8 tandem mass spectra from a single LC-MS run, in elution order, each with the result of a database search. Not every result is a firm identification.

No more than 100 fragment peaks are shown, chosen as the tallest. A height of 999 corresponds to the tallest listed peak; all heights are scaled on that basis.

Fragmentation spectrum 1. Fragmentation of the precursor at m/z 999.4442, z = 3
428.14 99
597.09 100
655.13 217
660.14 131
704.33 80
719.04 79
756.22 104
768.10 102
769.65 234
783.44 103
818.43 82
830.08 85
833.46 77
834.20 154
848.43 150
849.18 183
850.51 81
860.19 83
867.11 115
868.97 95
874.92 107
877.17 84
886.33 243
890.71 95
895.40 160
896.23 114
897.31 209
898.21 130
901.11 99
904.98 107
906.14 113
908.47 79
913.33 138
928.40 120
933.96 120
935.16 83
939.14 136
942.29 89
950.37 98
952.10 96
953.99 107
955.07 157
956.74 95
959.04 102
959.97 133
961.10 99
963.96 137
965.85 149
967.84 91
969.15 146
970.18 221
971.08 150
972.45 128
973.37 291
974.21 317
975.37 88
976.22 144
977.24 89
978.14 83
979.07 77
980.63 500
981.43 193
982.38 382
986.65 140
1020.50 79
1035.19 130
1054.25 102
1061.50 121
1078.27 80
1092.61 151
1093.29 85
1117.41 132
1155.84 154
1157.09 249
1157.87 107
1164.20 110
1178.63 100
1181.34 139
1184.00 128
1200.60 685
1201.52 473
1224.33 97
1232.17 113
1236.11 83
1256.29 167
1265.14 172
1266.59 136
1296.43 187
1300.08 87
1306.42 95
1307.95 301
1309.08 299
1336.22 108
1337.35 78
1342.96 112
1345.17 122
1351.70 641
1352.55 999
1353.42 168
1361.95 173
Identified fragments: y_10 1266.59, y_18++ 1092.61, y_19++ +E 1157.09, y_20++ +S 1200.60, y_22++ +SQ 1307.95, y_23++ +S 1351.70, b_18++ 1061.50, b_23-H2O++ 1352.55
Proposed sequence: FFSSQSENDMISLDEYVEN[Deamidated]MKPEQK (uncertain); or FFSSQSEN[Deamidated]DMISLDEYVENMKPEQK (outside chance); or FFSSQSENDMISLDEYVENMKPEQ[Deamidated]K (outside chance)
Same sequence; the site is what is uncertain.
Observed mass: 2995.311 Da

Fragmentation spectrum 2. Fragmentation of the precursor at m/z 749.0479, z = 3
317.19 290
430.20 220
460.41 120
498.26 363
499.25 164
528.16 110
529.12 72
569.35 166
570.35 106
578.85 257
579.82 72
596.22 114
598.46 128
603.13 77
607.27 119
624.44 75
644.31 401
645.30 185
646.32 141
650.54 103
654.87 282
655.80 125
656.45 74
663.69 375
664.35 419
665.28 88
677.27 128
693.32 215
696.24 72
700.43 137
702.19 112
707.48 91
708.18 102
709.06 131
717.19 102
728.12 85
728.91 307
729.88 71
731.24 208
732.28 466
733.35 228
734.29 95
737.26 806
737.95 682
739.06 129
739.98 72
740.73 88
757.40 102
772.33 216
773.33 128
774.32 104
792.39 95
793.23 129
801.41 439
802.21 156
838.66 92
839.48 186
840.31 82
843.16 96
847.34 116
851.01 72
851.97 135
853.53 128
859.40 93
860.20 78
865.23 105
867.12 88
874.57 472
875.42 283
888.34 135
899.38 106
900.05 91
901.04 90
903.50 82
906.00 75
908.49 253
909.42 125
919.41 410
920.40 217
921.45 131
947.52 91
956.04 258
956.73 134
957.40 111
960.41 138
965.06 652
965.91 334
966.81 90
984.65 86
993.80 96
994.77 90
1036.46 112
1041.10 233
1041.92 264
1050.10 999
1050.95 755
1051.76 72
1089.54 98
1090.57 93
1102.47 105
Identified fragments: y_3 +GLK 317.19, y_4 +I 430.20, y_6 +TI 644.31, y_7 +Q 772.33, y_8 +F 919.41, y_10 +GL 1089.54, y_12++ +GT 624.44, y_17++ 859.40, b_11++ 578.85, b_13++ +GL 663.69, b_14++ +F 737.26, b_15++ +Q 801.41, b_16++ +T 851.97, b_17++ +I 908.49, b_18++ +I 965.06, b_20++ +GL 1050.10, b_8-H2O 865.23, b_4 or b_10++ 528.16, b_12++ or b_5-H2O 607.27, y_6 13C 645.30, y_7 13C 773.33, y_8 13C 920.40
Proposed sequence: HQDFPGSNN[Deamidated]GTGLFQTIIGLK (probable); or HQDFPGSN[Deamidated]NGTGLFQTIIGLK (outside chance)
Same sequence; the site is what is uncertain.
Mods: deamidation on N9
Molecular formula: C100H153N27O32
Mass error: +1.9 ppm
Observed mass: 2244.122 Da
Residues whose order the peaks leave open: H1-F4, P5-N9, G10-T11, G12-L13, G19-L20

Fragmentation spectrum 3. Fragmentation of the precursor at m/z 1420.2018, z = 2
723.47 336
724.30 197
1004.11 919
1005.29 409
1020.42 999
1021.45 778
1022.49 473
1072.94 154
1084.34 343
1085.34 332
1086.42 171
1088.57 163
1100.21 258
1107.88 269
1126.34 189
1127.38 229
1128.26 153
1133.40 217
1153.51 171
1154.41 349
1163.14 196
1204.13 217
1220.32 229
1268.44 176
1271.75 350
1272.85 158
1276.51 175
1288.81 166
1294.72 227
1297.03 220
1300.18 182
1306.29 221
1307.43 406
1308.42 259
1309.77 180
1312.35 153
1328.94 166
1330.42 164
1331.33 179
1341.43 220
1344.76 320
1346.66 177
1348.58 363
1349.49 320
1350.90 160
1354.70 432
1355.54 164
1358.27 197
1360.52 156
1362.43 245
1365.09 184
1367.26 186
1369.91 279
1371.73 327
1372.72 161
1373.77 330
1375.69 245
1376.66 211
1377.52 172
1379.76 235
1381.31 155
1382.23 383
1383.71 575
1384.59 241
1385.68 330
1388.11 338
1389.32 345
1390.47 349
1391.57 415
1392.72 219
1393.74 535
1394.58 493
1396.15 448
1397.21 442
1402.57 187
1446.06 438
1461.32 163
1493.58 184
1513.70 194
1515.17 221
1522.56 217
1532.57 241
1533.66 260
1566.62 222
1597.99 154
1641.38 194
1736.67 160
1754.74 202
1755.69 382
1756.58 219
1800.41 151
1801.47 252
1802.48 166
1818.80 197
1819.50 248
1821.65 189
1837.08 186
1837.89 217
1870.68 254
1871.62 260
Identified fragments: y_7 723.47, y_10 +PTV 1020.42, y_11 +L 1133.40, y_13 +SS 1307.43, y_17 1754.74, b_11 1084.34, b_13 +C[Carbamidomethyl]S 1331.33, b_18 1818.80, y_7 13C 724.30, y_10 13C 1021.45, y_13 13C 1308.42
Proposed sequence: LPSPMGESAVDC[Carbamidomethyl]SSLSSLPTVSFTIAGK at M+1 (favoured)
Observed mass: 2838.389 Da (M+1 peak)

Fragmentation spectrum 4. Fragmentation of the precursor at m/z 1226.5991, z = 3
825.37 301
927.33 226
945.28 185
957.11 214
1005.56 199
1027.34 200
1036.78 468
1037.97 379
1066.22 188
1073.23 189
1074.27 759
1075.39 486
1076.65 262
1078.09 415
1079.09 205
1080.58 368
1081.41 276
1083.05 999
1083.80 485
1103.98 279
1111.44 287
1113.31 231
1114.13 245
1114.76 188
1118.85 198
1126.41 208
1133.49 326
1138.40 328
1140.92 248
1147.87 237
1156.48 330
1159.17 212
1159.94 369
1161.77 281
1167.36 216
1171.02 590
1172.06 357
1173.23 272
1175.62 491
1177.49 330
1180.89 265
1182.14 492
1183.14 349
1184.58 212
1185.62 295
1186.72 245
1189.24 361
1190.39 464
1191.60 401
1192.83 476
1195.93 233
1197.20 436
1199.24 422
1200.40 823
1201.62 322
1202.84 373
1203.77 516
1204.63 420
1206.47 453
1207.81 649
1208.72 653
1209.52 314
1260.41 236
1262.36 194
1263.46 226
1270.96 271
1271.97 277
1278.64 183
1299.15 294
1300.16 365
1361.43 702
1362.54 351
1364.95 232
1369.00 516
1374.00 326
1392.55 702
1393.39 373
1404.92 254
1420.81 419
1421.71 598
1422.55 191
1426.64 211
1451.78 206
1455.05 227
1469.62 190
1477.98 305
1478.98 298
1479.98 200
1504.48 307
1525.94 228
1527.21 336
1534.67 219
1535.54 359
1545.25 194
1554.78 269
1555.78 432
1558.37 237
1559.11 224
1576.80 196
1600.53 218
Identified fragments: y_7 825.37, y_10 +AET 1126.41, y_16++ 957.11, y_18++ +NQ 1078.09, y_20++ +NA 1171.02, y_21++ +A 1206.47, y_22++ +E 1270.96, y_23++ +G 1299.15, y_24++ +W 1392.55, y_25++ +G 1420.81, y_27++ +LD 1534.67, b_10 1080.58, b_14 1451.78, b_26++ 1426.64, b_28++ or y_27-H2O++ 1525.94, b_10 13C 1081.41
Proposed sequence: IVALIVLDGWGEANANQYNC[Carbamidomethyl]IHVAETPTMDSFK at M+1 (probable)
Mods: carbamidomethylation on C20
Molecular formula: C163H250N42O51S2
Observed mass: 3676.775 Da (M+1 peak)
Residues whose order the peaks leave open: I1-V6, L7-D8, N16-Q17, Y18-V23, A24-T26, P27-K33

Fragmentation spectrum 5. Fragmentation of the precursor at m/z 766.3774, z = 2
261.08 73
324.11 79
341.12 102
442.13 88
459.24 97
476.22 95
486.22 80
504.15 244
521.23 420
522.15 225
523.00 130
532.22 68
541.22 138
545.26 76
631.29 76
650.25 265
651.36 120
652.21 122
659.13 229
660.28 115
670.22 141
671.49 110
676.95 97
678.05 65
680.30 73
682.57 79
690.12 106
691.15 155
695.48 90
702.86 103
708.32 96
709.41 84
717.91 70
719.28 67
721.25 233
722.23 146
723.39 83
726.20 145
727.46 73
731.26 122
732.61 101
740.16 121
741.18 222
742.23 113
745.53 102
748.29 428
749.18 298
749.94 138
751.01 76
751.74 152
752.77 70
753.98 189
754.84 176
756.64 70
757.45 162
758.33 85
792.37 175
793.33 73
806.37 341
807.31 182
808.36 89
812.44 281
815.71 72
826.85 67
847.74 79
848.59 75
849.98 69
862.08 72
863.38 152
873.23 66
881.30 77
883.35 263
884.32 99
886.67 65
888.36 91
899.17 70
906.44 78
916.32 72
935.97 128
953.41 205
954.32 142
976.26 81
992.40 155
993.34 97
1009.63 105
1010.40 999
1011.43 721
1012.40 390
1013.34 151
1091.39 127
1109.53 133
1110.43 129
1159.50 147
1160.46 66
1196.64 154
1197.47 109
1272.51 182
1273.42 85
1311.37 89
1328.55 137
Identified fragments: y_5 545.26, y_7 +FN 806.37, y_8 +F 953.41, y_9 +G 1010.40, y_10 +V 1109.53, y_11 +S 1196.64, y_12++ +Y 680.30, b_5 522.15, b_7 +GF 726.20, b_8 +F 873.23, b_12 1328.55, y_9-H2O 992.40, b_5-H2O 504.15, b_7-H2O 708.32, precursor-H2O++ 757.45, y_7 13C 807.31, y_8 13C 954.32, y_9-H2O 13C 993.34, y_9 13C 1011.43
Proposed sequence: N[Deamidated]GYSVGFFNDLLGK (secure)
Mods: deamidation on N1
Molecular formula: C71H102N16O22
Mass error: +3.1 ppm
Observed mass: 1530.740 Da
Residues whose order the peaks leave open: N1-G2, D10-L12, G13-K14

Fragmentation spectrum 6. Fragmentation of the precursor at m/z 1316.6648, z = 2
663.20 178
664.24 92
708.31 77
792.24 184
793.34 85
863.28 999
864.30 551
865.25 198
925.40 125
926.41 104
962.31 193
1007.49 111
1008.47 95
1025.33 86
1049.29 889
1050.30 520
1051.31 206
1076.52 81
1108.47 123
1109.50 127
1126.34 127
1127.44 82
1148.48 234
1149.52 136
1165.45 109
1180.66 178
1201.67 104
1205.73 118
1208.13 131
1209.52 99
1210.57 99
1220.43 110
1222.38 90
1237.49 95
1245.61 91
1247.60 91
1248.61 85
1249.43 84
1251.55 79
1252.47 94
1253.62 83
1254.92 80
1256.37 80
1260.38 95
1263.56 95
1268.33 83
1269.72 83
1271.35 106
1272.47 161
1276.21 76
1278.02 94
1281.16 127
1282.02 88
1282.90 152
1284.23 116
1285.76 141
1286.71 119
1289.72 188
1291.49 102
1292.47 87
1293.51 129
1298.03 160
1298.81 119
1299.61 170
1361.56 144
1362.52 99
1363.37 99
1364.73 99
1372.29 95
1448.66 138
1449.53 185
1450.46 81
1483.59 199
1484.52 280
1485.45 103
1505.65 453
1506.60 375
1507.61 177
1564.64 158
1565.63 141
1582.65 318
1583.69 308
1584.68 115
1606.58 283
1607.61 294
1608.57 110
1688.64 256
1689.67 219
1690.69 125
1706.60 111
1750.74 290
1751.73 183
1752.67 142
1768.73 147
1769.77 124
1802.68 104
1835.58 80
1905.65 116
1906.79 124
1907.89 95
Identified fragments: y_5 663.20, y_6 +E 792.24, y_7 +A 863.28, y_8 +V 962.31, y_9 +S 1049.29, y_10 +V 1148.48, y_11 +V 1247.60, y_12 +N[Deamidated] 1362.52, y_13 +S 1449.53, y_14 +G 1506.60, y_15 +T 1607.61, y_16 +V 1706.60, y_17 +E 1835.58, y_18 +A 1906.79, y_25++ 1245.61, y_26++ +A 1281.16, b_11 926.41, b_12 +V 1025.33, y_16-H2O 1688.64, b_9-H2O 708.31, b_12-H2O 1007.49, b_13-H2O 1108.47, b_14-H2O 1165.45, b_15-H2O 1252.47, y_5 13C 664.24, y_6 13C 793.34, y_7 13C 864.30, y_9 13C 1050.30, y_10 13C 1149.52, y_11 13C 1248.61, b_15-H2O 13C 1253.62, y_12 13C 1363.37, y_13 13C 1450.46, y_14 13C 1507.61, y_15 13C 1608.57, y_18 13C 1907.89
Proposed sequence: AAAAAGLTVAEVTGSN[Deamidated]VVSVAEDELMR (favoured)
Observed mass: 2631.315 Da

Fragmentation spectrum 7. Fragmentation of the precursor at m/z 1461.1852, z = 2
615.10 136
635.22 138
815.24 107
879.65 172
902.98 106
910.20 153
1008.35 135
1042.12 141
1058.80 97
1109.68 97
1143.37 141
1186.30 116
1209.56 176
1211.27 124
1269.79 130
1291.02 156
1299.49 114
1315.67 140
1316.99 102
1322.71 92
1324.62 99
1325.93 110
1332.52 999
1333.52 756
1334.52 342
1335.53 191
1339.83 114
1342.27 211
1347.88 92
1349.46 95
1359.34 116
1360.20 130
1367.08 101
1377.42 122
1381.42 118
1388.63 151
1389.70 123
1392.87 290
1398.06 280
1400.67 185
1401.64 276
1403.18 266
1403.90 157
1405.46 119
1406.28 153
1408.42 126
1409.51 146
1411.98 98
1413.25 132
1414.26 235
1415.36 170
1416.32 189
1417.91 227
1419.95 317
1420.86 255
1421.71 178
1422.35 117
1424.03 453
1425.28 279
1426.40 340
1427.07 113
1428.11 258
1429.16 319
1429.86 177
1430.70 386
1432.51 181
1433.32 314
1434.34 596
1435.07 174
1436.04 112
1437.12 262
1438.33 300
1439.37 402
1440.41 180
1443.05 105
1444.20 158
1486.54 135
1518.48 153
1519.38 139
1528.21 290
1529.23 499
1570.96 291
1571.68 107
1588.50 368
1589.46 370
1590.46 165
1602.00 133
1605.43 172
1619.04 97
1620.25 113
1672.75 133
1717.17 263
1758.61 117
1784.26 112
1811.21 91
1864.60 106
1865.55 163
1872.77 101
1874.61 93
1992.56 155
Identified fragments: y_5 635.22, y_8 +ELM 1008.35, y_11 +PVQ 1332.52, b_7 815.24, b_11 1315.67, b_14 +SGE 1588.50, y_11 13C 1333.52, b_14 13C 1589.46
Proposed sequence: TEDLWAVLEEESGEPVQELMNSWTK at M+1 (favoured)
Observed mass: 2920.356 Da (M+1 peak)

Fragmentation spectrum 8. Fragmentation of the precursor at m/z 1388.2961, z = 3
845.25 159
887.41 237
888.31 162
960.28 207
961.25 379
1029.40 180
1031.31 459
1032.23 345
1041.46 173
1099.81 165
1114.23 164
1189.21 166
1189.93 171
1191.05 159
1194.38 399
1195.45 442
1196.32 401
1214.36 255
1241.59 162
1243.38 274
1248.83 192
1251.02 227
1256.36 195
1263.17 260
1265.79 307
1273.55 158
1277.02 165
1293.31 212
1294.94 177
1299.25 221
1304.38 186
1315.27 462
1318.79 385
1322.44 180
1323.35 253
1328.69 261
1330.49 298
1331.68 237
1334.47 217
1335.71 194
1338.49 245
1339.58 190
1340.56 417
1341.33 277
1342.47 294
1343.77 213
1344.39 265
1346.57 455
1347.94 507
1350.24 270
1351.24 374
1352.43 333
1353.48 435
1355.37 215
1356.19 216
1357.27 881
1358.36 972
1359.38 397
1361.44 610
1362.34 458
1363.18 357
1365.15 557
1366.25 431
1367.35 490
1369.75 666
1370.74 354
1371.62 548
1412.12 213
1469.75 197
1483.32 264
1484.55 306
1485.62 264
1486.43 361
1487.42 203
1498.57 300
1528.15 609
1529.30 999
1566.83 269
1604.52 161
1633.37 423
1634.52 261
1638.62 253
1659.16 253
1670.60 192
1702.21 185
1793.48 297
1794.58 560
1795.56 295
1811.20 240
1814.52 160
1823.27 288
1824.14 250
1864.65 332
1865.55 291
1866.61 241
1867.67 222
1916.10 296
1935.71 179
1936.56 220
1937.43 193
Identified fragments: y_8 845.25, y_9 +D 960.28, y_10 +A 1031.31, y_11 +Y 1194.38, y_12 +Y 1357.27, y_13 +E 1486.43, y_14 +F 1633.37, y_15 +C[Carbamidomethyl] 1793.48, y_16 +A 1864.65, y_17 +A 1935.71, y_21++ 1189.21, y_30++ 1702.21, b_8 887.41, b_14 1483.32, b_24++ 1338.49, b_26++ +EY 1484.55, b_29++ +YAD 1659.16, b_32++ +QAE 1823.27, b_12-H2O 1323.35, b_8 13C 888.31, y_10 13C 1032.23, y_13 13C 1487.42, y_14 13C 1634.52, y_16 13C 1865.55, y_17 13C 1936.56
Proposed sequence: LEALDC[Carbamidomethyl]GKPLDEAAWDIDDVAAC[Carbamidomethyl]FEYYADQAEALDAK at M+1 (probable)
Mods: carbamidomethylation on C6 and carbamidomethylation on C23
Molecular formula: C182H269N43O65S2
Observed mass: 4161.866 Da (M+1 peak)
Residues whose order the peaks leave open: L1-G7, P9-A14, W15-D16, I17-V20, Q30-E32, A33-K37

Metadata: The peptides result from digestion with trypsin. The data were collected using CID fragmentation. The fragment scans are low resolution (about ±0.5 m/z).